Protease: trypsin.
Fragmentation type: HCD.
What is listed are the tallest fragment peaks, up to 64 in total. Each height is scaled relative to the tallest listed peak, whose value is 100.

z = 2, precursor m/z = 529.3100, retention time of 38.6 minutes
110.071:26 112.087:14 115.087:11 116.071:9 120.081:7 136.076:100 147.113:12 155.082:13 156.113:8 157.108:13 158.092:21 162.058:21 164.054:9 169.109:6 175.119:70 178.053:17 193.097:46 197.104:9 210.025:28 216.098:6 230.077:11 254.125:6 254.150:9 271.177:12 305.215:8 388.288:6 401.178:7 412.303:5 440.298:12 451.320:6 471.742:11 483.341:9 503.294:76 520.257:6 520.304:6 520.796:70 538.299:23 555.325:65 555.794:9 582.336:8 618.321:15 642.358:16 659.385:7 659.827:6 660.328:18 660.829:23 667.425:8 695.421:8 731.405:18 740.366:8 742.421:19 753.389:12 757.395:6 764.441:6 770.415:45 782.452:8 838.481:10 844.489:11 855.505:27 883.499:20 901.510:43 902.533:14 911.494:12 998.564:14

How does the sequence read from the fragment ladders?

The precursor is at m/z 529.3100, its charge is 2+, and its neutral mass is 1056.605 Da.

Take water plus a proton (19.018) as the start and read the y series from the C-terminus:
y1 175.119: +156.101 = R
y(n) 503.294: +328.175 = a stretch of undetermined residues
y(n) 618.321: +115.027 = D
y(n) 731.405: +113.084 = L/I
y(n) 844.489: +113.084 = L/I
y(n) 901.510: +57.021 = G
Delta (MH+ - last y): 156.10 = R

The b series goes from the N-terminus, and its starting value is a proton (1.007):
b(n) 440.298: +439.291 = a stretch of undetermined residues
b(n) 555.325: +115.027 = D
b(n) 642.358: +87.033 = S
b(n) 770.415: +128.057 = Q
b(n) 883.499: +113.084 = L/I
How far from the last b ion to MH+ minus water? 156.10 = R

Matched peptide: RGIIDSQIR. Calculated mass: 1056.604 Da. The mass differences alone cannot distinguish L from I.

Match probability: 99%
Assignments:
- Imm-R-NH3, 112.087
- y1-H2O, 157.108
- y1-NH3, 158.092
- y1, 175.119
- b2-NH3, 197.104
- internal SQ, 216.098
- y2-NH3, 271.177
- a4, 412.303
- b4, 440.298
- y4, 503.294
- prec-H2O(2+), 520.304
- prec-NH3(2+), 520.796
- b5-NH3, 538.299
- b5, 555.325
- y5, 618.321
- b6, 642.358
- y6, 731.405
- a7, 742.421
- b7-NH3, 753.389
- b7, 770.415
- y7, 844.489
- a8, 855.505
- b8, 883.499
- y8, 901.510